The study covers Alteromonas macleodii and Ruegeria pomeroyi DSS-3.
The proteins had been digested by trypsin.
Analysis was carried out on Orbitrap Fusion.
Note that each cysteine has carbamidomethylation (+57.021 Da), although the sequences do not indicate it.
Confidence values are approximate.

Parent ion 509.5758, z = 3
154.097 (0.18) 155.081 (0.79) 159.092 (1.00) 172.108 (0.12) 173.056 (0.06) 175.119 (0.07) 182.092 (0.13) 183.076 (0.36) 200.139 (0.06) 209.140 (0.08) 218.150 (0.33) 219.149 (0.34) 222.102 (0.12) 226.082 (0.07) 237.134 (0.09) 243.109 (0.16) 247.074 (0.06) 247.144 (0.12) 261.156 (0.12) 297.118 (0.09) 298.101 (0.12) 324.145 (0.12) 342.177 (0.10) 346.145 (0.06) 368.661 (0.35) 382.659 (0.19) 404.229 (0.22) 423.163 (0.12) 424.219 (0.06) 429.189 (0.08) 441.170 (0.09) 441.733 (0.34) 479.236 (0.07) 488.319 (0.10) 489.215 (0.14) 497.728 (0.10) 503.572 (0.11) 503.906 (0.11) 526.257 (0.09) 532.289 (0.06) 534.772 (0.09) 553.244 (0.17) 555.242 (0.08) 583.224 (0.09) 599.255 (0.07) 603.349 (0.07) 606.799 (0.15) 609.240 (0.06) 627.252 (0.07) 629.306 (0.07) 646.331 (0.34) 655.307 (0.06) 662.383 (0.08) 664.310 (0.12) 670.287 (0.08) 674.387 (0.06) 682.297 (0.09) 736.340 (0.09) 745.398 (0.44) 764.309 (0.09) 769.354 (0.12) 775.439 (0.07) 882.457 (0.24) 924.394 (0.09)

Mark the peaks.
imm(W) (159.092); a2 (172.108); DG internal (173.056); b2-H2O (182.092); b2-NH3 (183.076); y2-H2O (200.139); HV-CO internal (209.140); y2 (218.150); HV internal (237.134); NQ internal (243.109); b3-H2O (297.118); b3-NH3 (298.101); WH internal (324.145); VNQ internal (342.177); b7-H2O++ (382.659); y3 (404.229); NQW internal (429.189); b5-H2O (441.170); y7++ (441.733); HVNQ internal (479.236); b9-H2O++ (489.215); p-H2O+++ (503.572); p-H2O+++ iso1 (503.906); y8-NH3++ (526.257); y4 (532.289); y8++ (534.772); b10-H2O++ (553.244); y10++ (606.799); b6-H2O (627.252); y5-NH3 (629.306); y5 (646.331); y11-H2O++ (655.307); y11++ (664.310); b12-NH3++ (682.297); y6 (745.398); b7-H2O (764.309); y7 (882.457)

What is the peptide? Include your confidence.
QADGSWHVNQWAK (near certain, 99%)

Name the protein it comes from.
2,3,4,5-tetrahydropyridine-2,6-dicarboxylate N-succinyltransferase (dapD, Q5LN75, Ruegeria pomeroyi), residues 50 to 62.

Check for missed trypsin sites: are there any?
Missed cleavages: none.

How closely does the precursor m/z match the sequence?
Theory gives m/z 509.5760; the error is then -0.4 ppm.

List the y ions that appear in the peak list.
y2, y3, y4, y5, y6, y7, y8, y10 and y11.